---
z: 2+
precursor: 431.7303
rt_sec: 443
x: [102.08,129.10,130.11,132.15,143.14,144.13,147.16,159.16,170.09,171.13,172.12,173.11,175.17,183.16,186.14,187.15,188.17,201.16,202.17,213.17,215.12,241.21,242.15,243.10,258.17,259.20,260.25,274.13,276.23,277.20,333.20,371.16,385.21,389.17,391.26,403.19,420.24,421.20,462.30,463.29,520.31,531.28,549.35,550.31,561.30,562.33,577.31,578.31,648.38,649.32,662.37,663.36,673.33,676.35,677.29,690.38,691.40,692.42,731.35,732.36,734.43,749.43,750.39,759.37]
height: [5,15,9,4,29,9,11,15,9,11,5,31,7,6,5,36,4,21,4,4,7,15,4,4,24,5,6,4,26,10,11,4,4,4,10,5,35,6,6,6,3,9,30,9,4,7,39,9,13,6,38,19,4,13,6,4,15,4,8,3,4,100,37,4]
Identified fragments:
* 147.16 = y_1
* 276.23 = y_2
* 333.20 = y_3
* 420.24 = y_4
* 549.35 = y_5
* 662.37 = y_6
* 749.43 = y_7
* 201.16 = b_2
* 129.10 = y_1-H2O
* 258.17 = y_2-H2O
* 403.19 = y_4-NH3
* 531.28 = y_5-H2O
* 731.35 = y_7-H2O
* 183.16 = b_2-H2O
* 173.11 = a_2
* 421.20 = y_4 isotope
* 550.31 = y_5 isotope
* 663.36 = y_6 isotope
* 750.39 = y_7 isotope
Best hit: ISIESGEK [very high]
Molecular formula: C36H63N9O15; Theoretical neutral mass: 861.4444 Da; Error: +2.0 ppm; Explained intensity: 53%; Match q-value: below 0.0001; Precursor neutral mass: 861.446 Da; Order taken from the database: none

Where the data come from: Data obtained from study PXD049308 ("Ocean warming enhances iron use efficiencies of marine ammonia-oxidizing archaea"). Source organism: Nitrosopumilus maritimus SCM1. Sample conditions: strain: SCM1; material: whole cells; medium: trace metal clean medium with 1 mM ammonia. The proteins had been digested by trypsin. Spectra from Orbitrap Fusion. Fragment masses are of low resolution, good to about 0.5 m/z.